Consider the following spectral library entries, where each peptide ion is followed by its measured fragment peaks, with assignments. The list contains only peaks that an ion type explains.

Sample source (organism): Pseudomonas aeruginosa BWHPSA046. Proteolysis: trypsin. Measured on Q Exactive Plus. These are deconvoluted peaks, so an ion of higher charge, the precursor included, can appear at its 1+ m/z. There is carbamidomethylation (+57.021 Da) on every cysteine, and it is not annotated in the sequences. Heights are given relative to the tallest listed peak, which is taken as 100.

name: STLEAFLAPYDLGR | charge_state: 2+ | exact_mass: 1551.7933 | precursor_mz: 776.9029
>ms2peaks
{215.139, 3} [int(TL)]
{243.135, 7} [int(LE)]
{284.161, 12} [b3-H2O]
{302.172, 3} [b3]
{314.173, 3} [int(LEA)]
{345.226, 6} [y3]
{413.210, 3} [b4-H2O]
{431.216, 5} [b4]
{484.237, 8} [b5-H2O]
{502.255, 7} [b5]
{621.329, 2} [a6]
{631.311, 7} [b6-H2O]
{649.319, 6} [b6]
{720.368, 86} [y6]
{744.396, 2} [b7-H2O]
{762.404, 4} [b7]
{773.399, 2} [y7-H2O]
{791.403, 100} [y7]
{904.486, 53} [y8]
{1051.559, 46} [y9]
{1122.594, 35} [y10]
{1251.633, 11} [y11]
Posterior probability: 0.99

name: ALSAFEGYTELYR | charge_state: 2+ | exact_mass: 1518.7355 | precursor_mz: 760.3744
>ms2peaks
{120.081, 40} [immonium F]
{136.076, 58} [immonium Y]
{157.134, 39} [a2]
{159.078, 6} [int(SA)]
{173.129, 13} [int(LS-CO)]
{175.119, 29} [y1]
{183.113, 7} [int(LS-H2O)]
{185.128, 35} [b2]
{187.072, 7} [int(EG)]
{201.124, 6} [int(LS)]
{254.148, 24} [b3-H2O]
{272.161, 16} [b3]
{277.119, 11} [int(FE)]
{306.144, 9} [int(SAF)]
{325.188, 17} [b4-H2O]
{580.310, 5} [y4]
{681.358, 19} [y5]
{844.416, 13} [y6]
{901.438, 100} [y7]
{1012.474, 16} [y8-H2O]
{1030.484, 81} [y8]
{1177.547, 76} [y9]
{1248.583, 12} [y10]
{1335.610, 54} [y11]
Posterior probability: 0.99